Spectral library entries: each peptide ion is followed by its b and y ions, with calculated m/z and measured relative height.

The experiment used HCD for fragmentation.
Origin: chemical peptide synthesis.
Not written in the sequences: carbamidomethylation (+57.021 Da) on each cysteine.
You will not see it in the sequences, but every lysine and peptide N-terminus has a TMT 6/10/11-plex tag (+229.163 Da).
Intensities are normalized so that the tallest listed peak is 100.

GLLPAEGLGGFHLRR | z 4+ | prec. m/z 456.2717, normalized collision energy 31
x: 175.119, h: 10, assignment: y(1); x: 287.192, h: 6, assignment: b(1); x: 291.185, h: 1, assignment: y(4)++; x: 364.719, h: 1, assignment: y(5)++; x: 393.230, h: 4, assignment: y(6)++; x: 400.276, h: 54, assignment: b(2); x: 421.741, h: 28, assignment: y(7)++; x: 437.242, h: 20, assignment: y(12)+++;
x: 478.283, h: 10, assignment: y(8)++; x: 506.794, h: 65, assignment: y(9)++; x: 513.360, h: 100, assignment: b(3); x: 571.315, h: 59, assignment: y(10)++; x: 606.833, h: 58, assignment: y(11)++; x: 610.413, h: 1, assignment: b(4); x: 655.360, h: 29, assignment: y(12)++; x: 681.450, h: 15, assignment: b(5);
x: 810.492, h: 1, assignment: b(6); x: 867.514, h: 5, assignment: b(7)

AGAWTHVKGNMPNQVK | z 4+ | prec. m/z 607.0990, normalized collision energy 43
x: 301.207, h: 11, assignment: b(1); x: 358.229, h: 13, assignment: b(2); x: 376.276, h: 100, assignment: y(1); x: 407.753, h: 2, assignment: y(5)++; x: 427.230, h: 26, assignment: b(6)++; x: 429.266, h: 41, assignment: b(3); x: 437.264, h: 14, assignment: b(8)+++; x: 456.271, h: 5, assignment: b(9)+++;
x: 475.344, h: 43, assignment: y(2); x: 476.764, h: 4, assignment: b(7)++; x: 494.286, h: 40, assignment: b(10)+++; x: 537.966, h: 8, assignment: b(11)+++; x: 570.317, h: 2, assignment: b(12)+++; x: 603.403, h: 14, assignment: y(3); x: 615.345, h: 34, assignment: b(4); x: 655.393, h: 7, assignment: b(8)++;
x: 683.903, h: 3, assignment: b(9)++; x: 716.393, h: 49, assignment: b(5); x: 737.434, h: 4, assignment: y(9)++; x: 740.925, h: 21, assignment: b(10)++; x: 806.445, h: 3, assignment: b(11)++; x: 814.498, h: 13, assignment: y(5); x: 853.452, h: 7, assignment: b(6); x: 952.520, h: 3, assignment: b(7)

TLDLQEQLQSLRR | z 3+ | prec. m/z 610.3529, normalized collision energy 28
x: 175.119, h: 24, assignment: y(1); x: 331.218, h: 4, assignment: b(1); x: 386.743, h: 4, assignment: y(6)++; x: 444.304, h: 3, assignment: y(3); x: 450.772, h: 29, assignment: y(7)++; x: 515.294, h: 4, assignment: y(8)++; x: 531.336, h: 3, assignment: y(4); x: 559.329, h: 53, assignment: b(3);
x: 579.323, h: 2, assignment: y(9)++; x: 635.865, h: 100, assignment: y(10)++; x: 659.395, h: 4, assignment: y(5); x: 672.413, h: 14, assignment: b(4); x: 749.919, h: 7, assignment: y(12)++; x: 800.472, h: 17, assignment: b(5); x: 827.970, h: 38, assignment: b(12)++; x: 929.514, h: 10, assignment: b(6);
x: 1057.573, h: 4, assignment: b(7)

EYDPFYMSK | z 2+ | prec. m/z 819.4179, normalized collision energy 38
x: 359.213, h: 36, assignment: b(1); x: 376.276, h: 20, assignment: y(1); x: 463.308, h: 22, assignment: y(2); x: 522.276, h: 14, assignment: b(2); x: 594.348, h: 18, assignment: y(3); x: 637.303, h: 100, assignment: b(3); x: 734.356, h: 4, assignment: b(4); x: 757.412, h: 14, assignment: y(4);
x: 881.424, h: 10, assignment: b(5); x: 904.480, h: 4, assignment: y(5); x: 1001.533, h: 45, assignment: y(6); x: 1044.488, h: 6, assignment: b(6); x: 1116.560, h: 3, assignment: y(7); x: 1175.528, h: 2, assignment: b(7); x: 1279.623, h: 3, assignment: y(8)

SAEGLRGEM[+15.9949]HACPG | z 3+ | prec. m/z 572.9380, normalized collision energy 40
x: 173.092, h: 100, assignment: y(2); x: 317.202, h: 4, assignment: b(1); x: 333.123, h: 14, assignment: y(3); x: 388.239, h: 6, assignment: b(2); x: 422.248, h: 5, assignment: b(6)++; x: 450.759, h: 2, assignment: b(7)++; x: 515.280, h: 63, assignment: b(8)++; x: 517.282, h: 11, assignment: b(3);
x: 574.303, h: 9, assignment: b(4); x: 588.798, h: 59, assignment: b(9)++; x: 657.327, h: 20, assignment: b(10)++; x: 687.387, h: 4, assignment: b(5); x: 692.846, h: 6, assignment: b(11)++; x: 843.489, h: 1, assignment: b(6); x: 1029.553, h: 3, assignment: b(8); x: 1176.588, h: 2, assignment: b(9)

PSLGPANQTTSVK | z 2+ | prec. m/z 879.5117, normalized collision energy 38
x: 327.223, h: 4, assignment: b(1); x: 376.276, h: 100, assignment: y(1); x: 414.255, h: 91, assignment: b(2); x: 475.344, h: 24, assignment: y(2); x: 527.339, h: 54, assignment: b(3); x: 562.376, h: 31, assignment: y(3); x: 584.361, h: 54, assignment: b(4); x: 663.424, h: 22, assignment: y(4);
x: 681.413, h: 2, assignment: b(5); x: 752.450, h: 13, assignment: b(6); x: 764.472, h: 21, assignment: y(5); x: 866.493, h: 16, assignment: b(7); x: 892.530, h: 10, assignment: y(6); x: 994.552, h: 11, assignment: b(8); x: 1006.573, h: 10, assignment: y(7); x: 1077.610, h: 5, assignment: y(8);
x: 1095.600, h: 7, assignment: b(9); x: 1174.663, h: 15, assignment: y(9); x: 1196.647, h: 5, assignment: b(10); x: 1231.684, h: 22, assignment: y(10); x: 1283.679, h: 7, assignment: b(11); x: 1344.768, h: 5, assignment: y(11); x: 1382.748, h: 4, assignment: b(12); x: 1431.800, h: 3, assignment: y(12)

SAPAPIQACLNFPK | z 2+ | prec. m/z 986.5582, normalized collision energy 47
x: 317.202, h: 100, assignment: b(1); x: 376.276, h: 25, assignment: y(1); x: 388.239, h: 67, assignment: b(2); x: 473.328, h: 51, assignment: y(2); x: 485.292, h: 12, assignment: b(3); x: 556.329, h: 37, assignment: b(4); x: 620.397, h: 4, assignment: y(3); x: 653.382, h: 2, assignment: b(5);
x: 734.440, h: 2, assignment: y(4); x: 766.466, h: 6, assignment: b(6); x: 894.525, h: 3, assignment: b(7); x: 965.562, h: 1, assignment: b(8)